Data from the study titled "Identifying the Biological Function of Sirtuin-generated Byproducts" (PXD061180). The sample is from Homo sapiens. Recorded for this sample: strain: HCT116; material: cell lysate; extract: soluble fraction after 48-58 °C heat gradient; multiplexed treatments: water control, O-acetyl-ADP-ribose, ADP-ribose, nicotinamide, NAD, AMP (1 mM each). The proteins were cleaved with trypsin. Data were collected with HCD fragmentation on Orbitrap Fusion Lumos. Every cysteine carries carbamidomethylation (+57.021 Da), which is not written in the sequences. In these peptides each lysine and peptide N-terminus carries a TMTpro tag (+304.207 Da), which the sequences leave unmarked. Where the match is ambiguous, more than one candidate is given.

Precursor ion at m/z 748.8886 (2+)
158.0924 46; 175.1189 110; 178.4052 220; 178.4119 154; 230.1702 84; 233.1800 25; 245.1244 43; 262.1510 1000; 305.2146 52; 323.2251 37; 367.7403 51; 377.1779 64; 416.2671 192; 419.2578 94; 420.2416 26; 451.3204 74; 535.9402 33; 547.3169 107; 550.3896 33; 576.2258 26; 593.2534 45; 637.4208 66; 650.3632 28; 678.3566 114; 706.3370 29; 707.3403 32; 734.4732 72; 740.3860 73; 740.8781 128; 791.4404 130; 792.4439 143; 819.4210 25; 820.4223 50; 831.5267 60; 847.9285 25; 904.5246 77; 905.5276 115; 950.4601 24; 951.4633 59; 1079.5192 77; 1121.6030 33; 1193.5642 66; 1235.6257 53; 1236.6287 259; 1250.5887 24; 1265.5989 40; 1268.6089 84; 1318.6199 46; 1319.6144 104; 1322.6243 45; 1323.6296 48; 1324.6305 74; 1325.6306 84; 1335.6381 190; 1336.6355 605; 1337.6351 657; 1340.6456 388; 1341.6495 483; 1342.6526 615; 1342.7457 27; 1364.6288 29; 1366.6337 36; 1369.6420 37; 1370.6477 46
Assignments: 175.1189 -> y1, 262.1510 -> y2, 377.1779 -> y3, 593.2534 -> y5, 706.3370 -> y6, 819.4210 -> y7, 950.4601 -> y8, 419.2578 -> b1, 547.3169 -> b2, 678.3566 -> b3, 791.4404 -> b4, 904.5246 -> b5, 1235.6257 -> b8, 158.0924 -> y1-NH3, 245.1244 -> y2-NH3, 576.2258 -> y5-NH3, 650.3632 -> a3, 305.2146 -> tag ion
Match: NQMLISEDSR
ID confidence: 0.99
PTMs: only the fixed ones
Elemental formula: C55[13C]7H106N16[15N]2O22S
Precursor mass error: +0.1 ppm
Explained intensity: 26%
Cleavages seen: 8 of 9
Organism: Homo sapiens